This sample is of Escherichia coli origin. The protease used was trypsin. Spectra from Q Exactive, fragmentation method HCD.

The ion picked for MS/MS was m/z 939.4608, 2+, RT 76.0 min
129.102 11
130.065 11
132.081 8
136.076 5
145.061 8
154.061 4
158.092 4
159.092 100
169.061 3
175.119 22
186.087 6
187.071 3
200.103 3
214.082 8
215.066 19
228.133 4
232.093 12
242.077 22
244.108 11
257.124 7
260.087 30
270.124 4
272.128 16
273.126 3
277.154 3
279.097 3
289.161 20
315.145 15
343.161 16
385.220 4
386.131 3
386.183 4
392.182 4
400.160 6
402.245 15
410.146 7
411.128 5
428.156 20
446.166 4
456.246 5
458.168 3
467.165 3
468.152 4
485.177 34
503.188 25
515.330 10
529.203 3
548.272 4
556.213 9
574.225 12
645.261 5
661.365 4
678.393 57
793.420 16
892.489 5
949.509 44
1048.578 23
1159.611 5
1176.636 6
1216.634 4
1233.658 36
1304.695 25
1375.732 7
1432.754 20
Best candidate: (+57.02)-DSWGAAGQVGVDYLINR
P(correct): 60%
Lower-ranked matches: D(+57.02)SWGAAGQVGVDYLINR - 5%
Precursor neutral mass: 1876.907 Da
Peak identities under the best match:
- y(1), 175.119
- y(2), 289.161
- y(3), 402.245
- y(4), 515.330
- y(5), 678.393
- y(6), 793.420
- y(7), 892.489
- y(8), 949.509
- y(9), 1048.578
- y(10), 1176.636
- y(11), 1233.658
- y(12), 1304.695
- y(13), 1375.732
- y(14), 1432.754
- b(2), 260.087
- b(3), 446.166
- b(4), 503.188
- b(5), 574.225
- b(6), 645.261
- y(1)-NH3, 158.092
- y(3)-NH3, 385.220
- y(5)-NH3, 661.365
- y(10)-NH3, 1159.611
- y(11)-NH3, 1216.634
- b(2)-H2O, 242.077
- b(3)-H2O, 428.156
- b(4)-H2O, 485.177
- b(5)-H2O, 556.213
- a(1), 145.061
- a(2), 232.093
- int GQ, 186.087
- int GAA, 200.103
- int QV, 228.133
- int WG, 244.108
- int AGQ, 257.124
- int YL, 277.154
- int DY, 279.097
- int WGA, 315.145
- int WGAA, 386.183
- int DYL, 392.182
- immonium Y, 136.076
- immonium W, 159.092